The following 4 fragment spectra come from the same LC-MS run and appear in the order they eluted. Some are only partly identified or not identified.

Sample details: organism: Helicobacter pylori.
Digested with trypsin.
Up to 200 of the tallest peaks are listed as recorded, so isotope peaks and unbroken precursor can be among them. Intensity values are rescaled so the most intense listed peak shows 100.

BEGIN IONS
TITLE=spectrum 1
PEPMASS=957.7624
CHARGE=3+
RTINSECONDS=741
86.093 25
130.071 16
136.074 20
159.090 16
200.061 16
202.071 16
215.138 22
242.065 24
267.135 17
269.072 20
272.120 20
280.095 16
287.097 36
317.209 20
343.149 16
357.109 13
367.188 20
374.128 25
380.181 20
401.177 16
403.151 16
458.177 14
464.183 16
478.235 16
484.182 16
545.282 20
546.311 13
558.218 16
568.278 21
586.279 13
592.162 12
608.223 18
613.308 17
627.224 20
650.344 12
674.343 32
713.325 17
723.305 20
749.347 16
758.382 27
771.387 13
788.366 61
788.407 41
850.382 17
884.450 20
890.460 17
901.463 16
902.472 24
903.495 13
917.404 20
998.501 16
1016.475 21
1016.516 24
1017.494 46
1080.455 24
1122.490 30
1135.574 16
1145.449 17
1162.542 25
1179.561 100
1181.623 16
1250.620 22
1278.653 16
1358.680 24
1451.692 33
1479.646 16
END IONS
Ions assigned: immonium Y = 136.074, immonium W = 159.090, b2 = 287.097, b3-NH3 = 357.109, b3 = 374.128, b5 = 558.218, internal PSSISN = 586.279, b6-H2O = 627.224, y6 = 674.343, y8-NH3 = 884.450, y8 = 901.463, y9-H2O = 998.501, y9 = 1016.516, b10 = 1122.490, y10-NH3 = 1162.542, y10 = 1179.561, y11 = 1278.653
Matches:
1) (cam)-DNSPSSISNYWLDGVYDINENNGIK: 40%
Observed mass: 2870.265 Da

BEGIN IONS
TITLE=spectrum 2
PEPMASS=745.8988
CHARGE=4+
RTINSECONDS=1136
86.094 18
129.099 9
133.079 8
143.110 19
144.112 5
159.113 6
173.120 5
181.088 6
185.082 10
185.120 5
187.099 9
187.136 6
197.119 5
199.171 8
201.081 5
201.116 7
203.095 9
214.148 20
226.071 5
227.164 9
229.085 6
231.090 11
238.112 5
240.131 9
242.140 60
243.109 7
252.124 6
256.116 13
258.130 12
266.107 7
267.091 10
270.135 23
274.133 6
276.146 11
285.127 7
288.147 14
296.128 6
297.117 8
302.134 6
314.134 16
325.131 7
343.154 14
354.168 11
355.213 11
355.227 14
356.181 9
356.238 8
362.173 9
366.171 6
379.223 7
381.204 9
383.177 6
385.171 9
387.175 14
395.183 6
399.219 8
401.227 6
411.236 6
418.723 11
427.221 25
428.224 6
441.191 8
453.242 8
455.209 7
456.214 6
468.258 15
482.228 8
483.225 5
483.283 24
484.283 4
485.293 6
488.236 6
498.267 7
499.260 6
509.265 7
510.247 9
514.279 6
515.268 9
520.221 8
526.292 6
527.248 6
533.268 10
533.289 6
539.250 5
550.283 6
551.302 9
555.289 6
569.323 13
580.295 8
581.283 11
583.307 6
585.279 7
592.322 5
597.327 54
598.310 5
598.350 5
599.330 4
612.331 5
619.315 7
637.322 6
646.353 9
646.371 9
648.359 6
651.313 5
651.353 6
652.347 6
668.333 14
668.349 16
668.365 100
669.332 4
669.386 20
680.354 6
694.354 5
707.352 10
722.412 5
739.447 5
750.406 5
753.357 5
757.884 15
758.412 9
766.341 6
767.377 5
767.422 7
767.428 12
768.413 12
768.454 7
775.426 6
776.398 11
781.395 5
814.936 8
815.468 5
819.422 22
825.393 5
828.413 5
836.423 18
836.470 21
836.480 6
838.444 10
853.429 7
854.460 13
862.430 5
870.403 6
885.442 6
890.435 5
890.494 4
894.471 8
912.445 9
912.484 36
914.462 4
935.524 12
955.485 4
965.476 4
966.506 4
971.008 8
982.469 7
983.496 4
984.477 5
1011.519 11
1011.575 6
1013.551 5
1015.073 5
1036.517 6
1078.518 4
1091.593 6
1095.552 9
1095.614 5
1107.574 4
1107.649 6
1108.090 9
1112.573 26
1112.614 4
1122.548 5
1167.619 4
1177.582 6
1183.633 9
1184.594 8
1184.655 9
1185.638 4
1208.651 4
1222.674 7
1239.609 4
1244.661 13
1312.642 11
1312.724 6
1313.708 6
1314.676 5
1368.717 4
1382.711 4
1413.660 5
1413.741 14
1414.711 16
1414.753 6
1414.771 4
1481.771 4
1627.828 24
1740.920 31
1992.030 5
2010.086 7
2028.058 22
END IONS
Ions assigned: immonium L/I = 86.094, y1-H2O = 129.099, a2 = 214.148, b3 = 355.227, internal VHE = 366.171, y3-H2O = 387.175, internal ALQN = 427.221, internal ALQN isotope = 428.224, b4 = 483.283, b4 isotope = 484.283, y4-H2O = 515.268, y4 = 533.289, b5-NH3 = 580.295, y10-H2O++ = 583.307, y10++ = 592.322, b5 = 597.327, y5 = 646.371, b6 = 668.365, y12++ = 707.352, b7-NH3 = 750.406, y13++ = 757.884, b7 = 767.428, b8-H2O = 836.470, b8 = 854.460, y15-NH3++ = 862.430, y7-H2O = 894.471, y7 = 912.484, b9-H2O = 935.524, y17++ = 971.008, y8 = 1011.519, y9-NH3 = 1095.552, y20++ = 1107.574, y9 = 1112.573, y10 = 1183.633, b12-H2O = 1222.674, y11 = 1312.642, y14 = 1627.828, y15 = 1740.920, y18-H2O = 2010.086, y18 = 2028.058
Matches:
1) (cam)-IALQNAVSVSSLLLTTEATVHEIKEEK: 75%
Observed mass: 2979.566 Da

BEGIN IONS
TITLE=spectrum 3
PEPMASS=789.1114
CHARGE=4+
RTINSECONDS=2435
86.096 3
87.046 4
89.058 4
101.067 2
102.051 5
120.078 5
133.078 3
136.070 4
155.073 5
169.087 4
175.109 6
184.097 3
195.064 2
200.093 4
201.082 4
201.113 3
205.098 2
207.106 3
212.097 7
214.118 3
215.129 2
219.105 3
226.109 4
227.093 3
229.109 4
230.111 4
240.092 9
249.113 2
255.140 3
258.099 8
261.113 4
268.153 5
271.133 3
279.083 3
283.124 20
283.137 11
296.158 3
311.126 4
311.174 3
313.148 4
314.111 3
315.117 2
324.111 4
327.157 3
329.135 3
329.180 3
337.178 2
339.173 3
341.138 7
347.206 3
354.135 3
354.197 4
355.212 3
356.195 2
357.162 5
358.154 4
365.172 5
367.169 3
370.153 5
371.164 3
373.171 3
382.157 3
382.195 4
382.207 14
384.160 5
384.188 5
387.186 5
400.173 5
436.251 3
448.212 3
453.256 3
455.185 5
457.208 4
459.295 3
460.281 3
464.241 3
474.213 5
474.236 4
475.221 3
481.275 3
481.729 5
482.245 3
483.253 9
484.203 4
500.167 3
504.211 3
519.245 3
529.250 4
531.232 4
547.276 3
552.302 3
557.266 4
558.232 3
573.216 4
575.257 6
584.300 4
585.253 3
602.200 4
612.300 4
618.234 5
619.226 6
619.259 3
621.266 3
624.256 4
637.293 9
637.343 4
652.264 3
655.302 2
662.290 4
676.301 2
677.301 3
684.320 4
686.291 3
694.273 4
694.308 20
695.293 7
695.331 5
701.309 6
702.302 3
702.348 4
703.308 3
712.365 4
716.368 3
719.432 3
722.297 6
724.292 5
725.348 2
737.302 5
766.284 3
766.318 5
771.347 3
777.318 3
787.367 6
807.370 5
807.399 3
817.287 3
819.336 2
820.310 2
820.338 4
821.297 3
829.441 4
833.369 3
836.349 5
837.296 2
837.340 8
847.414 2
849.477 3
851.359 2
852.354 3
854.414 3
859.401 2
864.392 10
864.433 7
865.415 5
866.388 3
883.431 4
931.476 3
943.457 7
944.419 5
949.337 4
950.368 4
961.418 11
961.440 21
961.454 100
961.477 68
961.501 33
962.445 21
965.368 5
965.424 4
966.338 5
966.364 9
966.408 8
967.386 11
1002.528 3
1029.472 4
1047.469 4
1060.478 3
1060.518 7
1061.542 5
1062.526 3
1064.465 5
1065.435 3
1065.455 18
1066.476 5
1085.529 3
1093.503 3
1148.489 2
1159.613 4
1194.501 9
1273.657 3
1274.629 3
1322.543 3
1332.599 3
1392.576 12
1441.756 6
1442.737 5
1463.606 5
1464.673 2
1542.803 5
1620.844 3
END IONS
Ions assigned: immonium L/I = 86.096, immonium F = 120.078, y4-NH3++ = 229.109, a3 = 313.148, internal TPAN = 384.188, y4-NH3 = 457.208, y4 = 474.236, internal PANVV = 481.275, b5-NH3 = 602.200, b5 = 619.226, y5 = 637.293, y12++ = 637.343, internal PEN(deam)YF = 652.264, y6-H2O = 676.301, y6-NH3 = 677.301, y6 = 694.308, y14-H2O++ = 712.365, b6 = 766.318, y7 = 807.399, b7-H2O = 819.336, b7-NH3 = 820.310, b7 = 837.340, y8-NH3 = 847.414, y8 = 864.433, y9-H2O = 943.457, y9 = 961.477, b9 = 1065.455, y11 = 1159.613, b10 = 1194.501, y12 = 1273.657, b11 = 1322.543, y14 = 1441.756, y15 = 1542.803
Matches:
1) NPEN(deam)YFAEVEQAAFTPANVVPGIGYSPDR: 50%
2) N(deam)PENYFAEVEQAAFTPANVVPGIGYSPDR: 40%
Observed mass: 3152.416 Da

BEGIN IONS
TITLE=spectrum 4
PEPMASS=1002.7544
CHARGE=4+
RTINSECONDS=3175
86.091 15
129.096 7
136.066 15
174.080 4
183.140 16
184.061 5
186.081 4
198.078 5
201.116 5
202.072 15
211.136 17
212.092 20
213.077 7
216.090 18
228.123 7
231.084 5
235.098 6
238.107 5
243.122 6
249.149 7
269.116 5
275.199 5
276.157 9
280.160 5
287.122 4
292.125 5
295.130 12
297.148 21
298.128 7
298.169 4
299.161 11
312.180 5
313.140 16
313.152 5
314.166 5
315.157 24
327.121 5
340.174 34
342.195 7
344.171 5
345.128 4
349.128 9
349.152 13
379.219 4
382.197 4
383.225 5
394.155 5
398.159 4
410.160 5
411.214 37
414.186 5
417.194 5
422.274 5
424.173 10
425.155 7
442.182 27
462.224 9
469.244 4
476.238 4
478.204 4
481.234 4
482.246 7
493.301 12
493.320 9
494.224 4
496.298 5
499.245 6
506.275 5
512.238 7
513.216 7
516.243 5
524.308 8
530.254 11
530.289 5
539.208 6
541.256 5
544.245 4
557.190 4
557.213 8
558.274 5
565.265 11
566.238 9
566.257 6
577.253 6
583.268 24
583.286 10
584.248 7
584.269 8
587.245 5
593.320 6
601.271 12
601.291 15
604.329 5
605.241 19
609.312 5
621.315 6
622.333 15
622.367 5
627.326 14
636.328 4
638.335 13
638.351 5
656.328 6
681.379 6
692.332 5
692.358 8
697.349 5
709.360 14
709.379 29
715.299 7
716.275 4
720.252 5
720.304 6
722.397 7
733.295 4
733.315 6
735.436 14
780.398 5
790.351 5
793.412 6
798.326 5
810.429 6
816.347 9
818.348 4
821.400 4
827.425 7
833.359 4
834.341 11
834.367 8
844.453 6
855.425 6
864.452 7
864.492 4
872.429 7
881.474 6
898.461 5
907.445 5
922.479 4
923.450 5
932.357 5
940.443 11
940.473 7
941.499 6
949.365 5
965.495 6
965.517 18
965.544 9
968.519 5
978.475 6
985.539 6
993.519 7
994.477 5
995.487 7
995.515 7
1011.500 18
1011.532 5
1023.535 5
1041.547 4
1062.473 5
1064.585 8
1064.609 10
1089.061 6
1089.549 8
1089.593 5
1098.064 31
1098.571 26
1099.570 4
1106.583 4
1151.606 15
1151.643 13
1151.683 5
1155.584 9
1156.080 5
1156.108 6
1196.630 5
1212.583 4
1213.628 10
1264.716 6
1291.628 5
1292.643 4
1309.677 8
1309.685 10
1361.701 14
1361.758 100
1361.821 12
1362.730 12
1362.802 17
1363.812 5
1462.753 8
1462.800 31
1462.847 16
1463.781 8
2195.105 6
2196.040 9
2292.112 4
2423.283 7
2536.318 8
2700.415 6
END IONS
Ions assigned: -
Matches: none found
Observed mass: 4006.988 Da